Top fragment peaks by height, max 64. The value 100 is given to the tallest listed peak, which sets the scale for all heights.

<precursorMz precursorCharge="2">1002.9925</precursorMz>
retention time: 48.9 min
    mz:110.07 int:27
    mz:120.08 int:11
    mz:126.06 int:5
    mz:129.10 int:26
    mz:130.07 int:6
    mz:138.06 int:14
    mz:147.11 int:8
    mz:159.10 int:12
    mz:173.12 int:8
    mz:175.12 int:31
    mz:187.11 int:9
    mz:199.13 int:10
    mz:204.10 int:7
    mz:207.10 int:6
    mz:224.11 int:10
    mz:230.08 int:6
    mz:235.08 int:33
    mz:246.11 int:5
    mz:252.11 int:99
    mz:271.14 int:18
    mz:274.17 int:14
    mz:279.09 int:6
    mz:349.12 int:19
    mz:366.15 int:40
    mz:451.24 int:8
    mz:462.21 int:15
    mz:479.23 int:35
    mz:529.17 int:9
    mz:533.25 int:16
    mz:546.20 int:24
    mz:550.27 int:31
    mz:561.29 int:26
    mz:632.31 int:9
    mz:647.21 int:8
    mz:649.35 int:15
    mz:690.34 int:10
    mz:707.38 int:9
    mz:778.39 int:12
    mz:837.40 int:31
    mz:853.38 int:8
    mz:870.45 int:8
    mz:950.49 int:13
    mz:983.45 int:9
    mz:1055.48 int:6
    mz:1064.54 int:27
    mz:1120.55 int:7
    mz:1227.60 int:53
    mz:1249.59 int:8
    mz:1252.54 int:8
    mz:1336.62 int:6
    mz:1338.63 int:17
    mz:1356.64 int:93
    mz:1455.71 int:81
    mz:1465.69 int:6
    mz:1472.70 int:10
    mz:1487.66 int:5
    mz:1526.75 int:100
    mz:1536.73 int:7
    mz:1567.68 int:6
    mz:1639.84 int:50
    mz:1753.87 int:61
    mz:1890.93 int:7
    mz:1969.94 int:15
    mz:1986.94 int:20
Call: NHNLAVEYNIFEGTEVR, 0.99
Mods: none; Formula: C88H133N25O29; Monoisotopic mass: 2003.9701 Da; Precursor mass error: +0.2 ppm; Explained intensity: 75%; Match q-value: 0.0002; Source protein: Dihydropyrimidinase-related protein 2 (DPYSL2, A0AAD8FSM0); Residues: 507-523
Fragment assignments: 1526.75 (y13), 252.11 (b2), 1356.64 (y11), 1455.71 (y12), 1753.87 (y15), 1227.60 (y10), 1639.84 (y14), 366.15 (b3), 479.23 (b4), 235.08 (b2-NH3), 837.40 (y7), 550.27 (b5), 175.12 (y1), 1064.54 (y9), 110.07 (imm(H)), 561.29 (y5), 349.12 (b3-NH3), 1338.63 (y11-H2O), 533.25 (b5-NH3), 462.21 (b4-NH3), 649.35 (b6), 950.49 (y8), 778.39 (b7), 120.08 (imm(F)), 690.34 (y6), 224.11 (a2), 632.31 (b6-NH3), 451.24 (a4), 1890.93 (y16), 1055.48 (b9)

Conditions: Species of origin: Acipenser baerii. Proteolytic enzyme: trypsin. Note that the instrument was Orbitrap Exploris 480.